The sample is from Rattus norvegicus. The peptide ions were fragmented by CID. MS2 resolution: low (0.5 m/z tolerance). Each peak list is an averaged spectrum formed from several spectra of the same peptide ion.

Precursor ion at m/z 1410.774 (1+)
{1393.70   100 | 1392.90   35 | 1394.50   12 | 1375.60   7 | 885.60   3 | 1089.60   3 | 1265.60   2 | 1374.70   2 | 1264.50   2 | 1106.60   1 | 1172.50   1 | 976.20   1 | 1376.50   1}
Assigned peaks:
885.60 y8
1392.90 p-H2O
1393.70 p-NH3
Peptide: QLFHPEQLITGK 90%
Modifications: none
Formula: C65H103N17O18
Theoretical neutral mass: 1409.7667 Da
Intensity explained: 81%
Stretches of unproven order: Q1-H4, P5-K12